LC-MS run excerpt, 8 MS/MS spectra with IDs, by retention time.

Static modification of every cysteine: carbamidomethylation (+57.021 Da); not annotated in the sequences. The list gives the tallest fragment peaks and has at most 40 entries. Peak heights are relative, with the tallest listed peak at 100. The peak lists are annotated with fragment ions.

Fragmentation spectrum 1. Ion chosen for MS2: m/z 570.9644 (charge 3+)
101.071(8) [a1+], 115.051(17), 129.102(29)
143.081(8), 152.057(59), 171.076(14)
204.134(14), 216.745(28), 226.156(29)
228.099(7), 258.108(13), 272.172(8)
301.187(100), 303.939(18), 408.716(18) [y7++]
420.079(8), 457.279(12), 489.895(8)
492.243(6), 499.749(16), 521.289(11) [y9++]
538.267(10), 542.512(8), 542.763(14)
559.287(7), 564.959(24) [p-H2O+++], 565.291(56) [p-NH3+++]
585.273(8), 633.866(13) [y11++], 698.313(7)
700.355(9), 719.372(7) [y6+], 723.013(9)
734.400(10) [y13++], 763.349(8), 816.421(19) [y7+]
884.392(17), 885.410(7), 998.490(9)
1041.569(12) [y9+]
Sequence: QDSNPKPKPSNEITR
Confidence in the match: high, 90%
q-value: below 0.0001 | Order not fixed by the main ion series: Q1-D2, S3-N4, P5-K6, P7-K8, S10-R15

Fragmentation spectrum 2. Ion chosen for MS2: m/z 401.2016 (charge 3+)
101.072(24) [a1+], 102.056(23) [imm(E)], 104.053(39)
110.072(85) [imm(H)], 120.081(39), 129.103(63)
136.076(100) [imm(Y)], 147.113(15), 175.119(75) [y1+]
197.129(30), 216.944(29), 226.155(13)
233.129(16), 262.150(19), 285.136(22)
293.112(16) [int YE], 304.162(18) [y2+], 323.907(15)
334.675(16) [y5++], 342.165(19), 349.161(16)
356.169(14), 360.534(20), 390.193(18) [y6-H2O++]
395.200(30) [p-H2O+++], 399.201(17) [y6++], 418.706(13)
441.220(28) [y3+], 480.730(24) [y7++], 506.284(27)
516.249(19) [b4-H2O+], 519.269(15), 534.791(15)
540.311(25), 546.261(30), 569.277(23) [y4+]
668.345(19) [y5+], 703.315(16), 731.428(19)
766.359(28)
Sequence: QLYEVQHER
Confidence in the match: high, 90%
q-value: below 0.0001 | Order not fixed by the main ion series: Q1-L2

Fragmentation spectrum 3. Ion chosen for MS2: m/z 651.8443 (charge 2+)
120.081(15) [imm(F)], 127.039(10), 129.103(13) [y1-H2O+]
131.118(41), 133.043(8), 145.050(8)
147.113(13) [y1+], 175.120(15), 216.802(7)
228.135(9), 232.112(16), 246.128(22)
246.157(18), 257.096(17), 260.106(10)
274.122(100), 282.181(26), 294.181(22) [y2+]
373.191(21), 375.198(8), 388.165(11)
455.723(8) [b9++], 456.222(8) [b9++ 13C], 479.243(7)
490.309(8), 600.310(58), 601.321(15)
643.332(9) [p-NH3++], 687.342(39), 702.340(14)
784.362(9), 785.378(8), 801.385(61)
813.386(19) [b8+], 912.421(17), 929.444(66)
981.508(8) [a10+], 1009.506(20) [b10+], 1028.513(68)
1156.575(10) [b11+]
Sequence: RPESQGSAPVFK
Confidence in the match: high, 90%
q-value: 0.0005 | Order not fixed by the main ion series: R1-A8
Likely also present: LCVQNSPQEAR, 2+, precursor 651.32. Ions: 175.120 y1+, 246.157 y2+, 274.122 b2+, 373.191 b3+, 375.198 y3+, 600.310 y5+, 687.342 y6+, 801.385 y7+, 929.444 y8+, 1028.513 y9+

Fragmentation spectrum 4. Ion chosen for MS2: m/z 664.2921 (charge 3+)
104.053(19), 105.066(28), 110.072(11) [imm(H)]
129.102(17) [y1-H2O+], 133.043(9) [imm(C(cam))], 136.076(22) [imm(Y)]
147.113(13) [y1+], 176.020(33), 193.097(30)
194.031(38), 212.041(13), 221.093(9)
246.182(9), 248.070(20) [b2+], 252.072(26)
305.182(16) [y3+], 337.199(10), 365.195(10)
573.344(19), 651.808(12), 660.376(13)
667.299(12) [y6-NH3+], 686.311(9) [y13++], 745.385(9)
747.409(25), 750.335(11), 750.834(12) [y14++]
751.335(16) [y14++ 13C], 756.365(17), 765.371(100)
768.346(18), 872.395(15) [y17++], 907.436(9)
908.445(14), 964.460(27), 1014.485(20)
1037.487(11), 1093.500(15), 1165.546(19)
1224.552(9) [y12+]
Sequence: SCSGVEFSTSGHAYTDTGK
Confidence in the match: high, 90%
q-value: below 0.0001 | Order not fixed by the main ion series: S1-C2, S3-V5, S8-D16, T17-G18

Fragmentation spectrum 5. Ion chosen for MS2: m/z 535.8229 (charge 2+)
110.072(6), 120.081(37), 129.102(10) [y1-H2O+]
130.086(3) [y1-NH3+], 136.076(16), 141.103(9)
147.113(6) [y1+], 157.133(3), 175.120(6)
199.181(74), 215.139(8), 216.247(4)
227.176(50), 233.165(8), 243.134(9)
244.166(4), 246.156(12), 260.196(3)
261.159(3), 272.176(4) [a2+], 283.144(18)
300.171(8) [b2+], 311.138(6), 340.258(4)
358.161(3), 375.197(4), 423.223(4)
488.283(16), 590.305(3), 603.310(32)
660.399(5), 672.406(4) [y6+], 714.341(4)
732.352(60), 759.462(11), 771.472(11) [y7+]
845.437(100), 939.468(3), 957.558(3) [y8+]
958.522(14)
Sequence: IWVLQNVAK
Confidence in the match: high, 90%
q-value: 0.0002 | Order not fixed by the main ion series: L4-A8

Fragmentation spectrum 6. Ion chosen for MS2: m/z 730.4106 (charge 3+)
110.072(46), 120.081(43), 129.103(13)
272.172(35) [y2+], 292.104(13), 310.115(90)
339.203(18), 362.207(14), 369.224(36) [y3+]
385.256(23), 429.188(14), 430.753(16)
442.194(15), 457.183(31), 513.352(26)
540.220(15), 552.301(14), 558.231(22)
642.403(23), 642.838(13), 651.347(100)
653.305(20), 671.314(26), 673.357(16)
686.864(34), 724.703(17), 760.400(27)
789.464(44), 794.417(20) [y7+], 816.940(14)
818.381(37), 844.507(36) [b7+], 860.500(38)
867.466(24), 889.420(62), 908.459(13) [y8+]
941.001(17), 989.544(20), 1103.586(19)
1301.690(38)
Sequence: RGQIYILPIQVNPVNDPPR
Confidence in the match: high, 90%
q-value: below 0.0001 | Order not fixed by the main ion series: R1-L7, P8-V11, P13-D16, P18-R19

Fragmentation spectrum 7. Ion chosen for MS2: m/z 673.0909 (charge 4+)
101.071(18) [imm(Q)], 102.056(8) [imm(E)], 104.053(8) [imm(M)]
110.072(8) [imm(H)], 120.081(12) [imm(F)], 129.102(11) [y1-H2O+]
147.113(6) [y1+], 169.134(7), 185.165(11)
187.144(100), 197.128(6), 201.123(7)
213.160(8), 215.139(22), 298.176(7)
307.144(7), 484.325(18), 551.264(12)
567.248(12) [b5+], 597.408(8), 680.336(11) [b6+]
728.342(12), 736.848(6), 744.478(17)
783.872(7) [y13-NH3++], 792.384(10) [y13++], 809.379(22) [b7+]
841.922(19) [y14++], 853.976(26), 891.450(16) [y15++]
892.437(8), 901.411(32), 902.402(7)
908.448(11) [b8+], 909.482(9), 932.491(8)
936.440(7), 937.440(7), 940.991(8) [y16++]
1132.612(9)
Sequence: HLNSDLEVVVQTFHGDLLQHMEK
Confidence in the match: high, 90%
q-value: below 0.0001 | Order not fixed by the main ion series: H1-D5, Q11-E22

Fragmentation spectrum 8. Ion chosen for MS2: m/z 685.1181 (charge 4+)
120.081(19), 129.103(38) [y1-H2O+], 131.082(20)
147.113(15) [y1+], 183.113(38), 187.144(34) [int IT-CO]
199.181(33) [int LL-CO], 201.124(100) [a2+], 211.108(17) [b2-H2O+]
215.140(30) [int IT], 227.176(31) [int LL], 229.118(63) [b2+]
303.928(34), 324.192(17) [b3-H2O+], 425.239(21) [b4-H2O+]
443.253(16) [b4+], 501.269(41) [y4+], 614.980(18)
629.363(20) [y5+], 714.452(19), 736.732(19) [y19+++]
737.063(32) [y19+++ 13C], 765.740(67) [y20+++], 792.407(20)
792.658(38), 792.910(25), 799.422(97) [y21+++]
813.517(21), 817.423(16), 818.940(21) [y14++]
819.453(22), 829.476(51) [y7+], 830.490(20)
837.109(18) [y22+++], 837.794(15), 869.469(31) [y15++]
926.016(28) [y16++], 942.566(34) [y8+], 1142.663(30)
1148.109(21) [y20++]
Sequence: EVITSDELLTHLGNCLLSIKPQEK
Confidence in the match: very high, 99%
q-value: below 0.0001 | Order not fixed by the main ion series: E1-V2, D6-L8, H11-L16, S18-I19, P21-E23

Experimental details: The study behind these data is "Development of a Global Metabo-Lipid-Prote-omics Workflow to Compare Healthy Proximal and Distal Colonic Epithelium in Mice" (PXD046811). The sample material stems from Mus musculus. Recorded for this sample: genotype: wild type; health: healthy. Digestion of the proteins employed trypsin. Precursors were fragmented using HCD; instrument: Q Exactive HF-X.